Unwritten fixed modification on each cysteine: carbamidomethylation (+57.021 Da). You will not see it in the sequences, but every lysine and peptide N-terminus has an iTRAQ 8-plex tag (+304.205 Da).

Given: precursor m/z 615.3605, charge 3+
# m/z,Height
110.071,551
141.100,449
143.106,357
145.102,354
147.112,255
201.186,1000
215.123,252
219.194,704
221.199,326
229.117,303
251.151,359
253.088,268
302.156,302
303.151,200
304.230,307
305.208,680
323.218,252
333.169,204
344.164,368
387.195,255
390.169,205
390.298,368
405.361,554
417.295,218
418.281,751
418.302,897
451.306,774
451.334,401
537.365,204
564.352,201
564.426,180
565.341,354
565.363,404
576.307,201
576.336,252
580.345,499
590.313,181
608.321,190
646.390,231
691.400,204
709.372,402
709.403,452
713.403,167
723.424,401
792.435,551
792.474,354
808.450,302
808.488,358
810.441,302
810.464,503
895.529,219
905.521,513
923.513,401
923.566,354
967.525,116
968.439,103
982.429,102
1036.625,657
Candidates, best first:
1. IFTGSLLVEEK (prob. 0.98)
PTMs: only the fixed ones
Precursor error: -17.3 ppm
Intensity explained: 21%
Bonds covered: 7 of 10
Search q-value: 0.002
Species: Rattus norvegicus
Measured neutral mass: 1843.060 Da
Annotated peaks:
390.298 a1
418.302 b1
537.365 a2
565.363 b2
691.400 y3-H2O
709.403 y3
723.424 b4
810.464 b5
923.566 b6
1036.625 b7

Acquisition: Source species: Rattus norvegicus. Conditions of this sample: strain: Sprague-Dawley; material: whole brain tissue; time: 24 h after surgery; mixed groups: cecal ligation and puncture sepsis and sham surgery. Enzyme used for proteolysis: trypsin. Measured on TripleTOF 5600.